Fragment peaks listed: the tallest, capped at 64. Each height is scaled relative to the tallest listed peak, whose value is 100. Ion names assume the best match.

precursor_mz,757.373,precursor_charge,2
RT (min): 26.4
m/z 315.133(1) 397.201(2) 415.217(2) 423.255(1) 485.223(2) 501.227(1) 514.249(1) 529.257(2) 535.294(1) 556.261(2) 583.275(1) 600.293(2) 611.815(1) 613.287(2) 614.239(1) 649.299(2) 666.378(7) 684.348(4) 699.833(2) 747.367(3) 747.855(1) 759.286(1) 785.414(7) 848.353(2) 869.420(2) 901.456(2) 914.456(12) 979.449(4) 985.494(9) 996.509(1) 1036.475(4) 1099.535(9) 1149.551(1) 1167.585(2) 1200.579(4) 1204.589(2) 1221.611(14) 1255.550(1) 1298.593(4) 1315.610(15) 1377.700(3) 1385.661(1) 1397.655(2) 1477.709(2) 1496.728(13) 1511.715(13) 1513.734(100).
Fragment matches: 423.255 y3, 785.414 y6, 914.456 y7, 985.494 y8, 1099.535 y9, 1200.579 y10, 1315.610 y11, 415.217 b4, 529.257 b5, 600.293 b6, 1298.593 y11-NH3, 649.299 y11-H2O^2+, 1397.655 y12-NH3, 397.201 b4-H2O, 583.275 b6-NH3, 1513.734 precursor
Match: VVDTNAETFNYIK - 99%
Mods: none
Calculated monoisotopic mass: 1512.7460 Da
Intensity explained: 64%
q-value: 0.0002
Protein: Aldehyde dehydrogenase (PDIGIT_LOCUS7313, A0A9W4UG39)
Measured neutral mass: 1512.731 Da
Order not fixed by the main ion series: T8-N10, Y11-K13

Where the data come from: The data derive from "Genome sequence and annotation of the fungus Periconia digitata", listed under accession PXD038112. The sample derives from Periconia digitata. Recorded for this sample: strain: Y3 (CNCM I-4278); material: mycelium. Enzyme used for proteolysis: trypsin. The measurements were made on timsTOF Pro.